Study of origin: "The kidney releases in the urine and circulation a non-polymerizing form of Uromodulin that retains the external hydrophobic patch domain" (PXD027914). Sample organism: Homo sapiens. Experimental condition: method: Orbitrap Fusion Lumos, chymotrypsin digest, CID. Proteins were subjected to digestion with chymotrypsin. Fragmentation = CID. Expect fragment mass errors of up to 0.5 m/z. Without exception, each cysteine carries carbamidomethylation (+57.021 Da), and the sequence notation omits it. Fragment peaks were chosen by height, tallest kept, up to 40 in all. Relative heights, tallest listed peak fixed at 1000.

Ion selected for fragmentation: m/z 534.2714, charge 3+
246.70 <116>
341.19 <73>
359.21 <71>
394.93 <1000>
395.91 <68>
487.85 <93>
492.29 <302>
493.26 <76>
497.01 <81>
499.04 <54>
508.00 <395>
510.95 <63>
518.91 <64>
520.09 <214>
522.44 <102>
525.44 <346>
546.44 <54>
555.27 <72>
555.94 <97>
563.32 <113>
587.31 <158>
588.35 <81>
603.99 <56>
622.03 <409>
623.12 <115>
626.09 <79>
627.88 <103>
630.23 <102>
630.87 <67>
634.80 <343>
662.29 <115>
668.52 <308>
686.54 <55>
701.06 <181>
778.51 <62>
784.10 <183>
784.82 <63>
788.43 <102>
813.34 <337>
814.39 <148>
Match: VTSAPMPEPQAPGRY
Certainty: 90%
Modified residues: none
Calculated mass: 1599.7715 Da
Precursor mass error: +13.0 ppm
Explained intensity: 61%
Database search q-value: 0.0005
Order not fixed by the main ion series: V1-T2, S3-A4, P5-M6, P7-E8, P9-Q10, G13-Y15
Identified fragments:
246.70 <116> [y(4)++]
341.19 <73> [b(4)-H2O]
359.21 <71> [b(4)]
394.93 <1000> [y(7)++]
395.91 <68> [unassigned]
487.85 <93> [unassigned]
492.29 <302> [y(4)]
493.26 <76> [y(4) iso1]
497.01 <81> [unassigned]
499.04 <54> [unassigned]
508.00 <395> [y(9)++]
510.95 <63> [b(10)-H2O++]
518.91 <64> [unassigned]
520.09 <214> [b(10)++]
522.44 <102> [unassigned]
525.44 <346> [unassigned]
546.44 <54> [unassigned]
555.27 <72> [b(11)++]
555.94 <97> [unassigned]
563.32 <113> [y(5)]
587.31 <158> [b(6)]
588.35 <81> [b(6) iso1]
603.99 <56> [b(12)++]
622.03 <409> [y(11)++]
623.12 <115> [unassigned]
626.09 <79> [unassigned]
627.88 <103> [unassigned]
630.23 <102> [unassigned]
630.87 <67> [unassigned]
634.80 <343> [unassigned]
662.29 <115> [unassigned]
668.52 <308> [unassigned]
686.54 <55> [unassigned]
701.06 <181> [y(13)++]
778.51 <62> [unassigned]
784.10 <183> [unassigned]
784.82 <63> [unassigned]
788.43 <102> [y(7)]
813.34 <337> [b(8)]
814.39 <148> [b(8) iso1]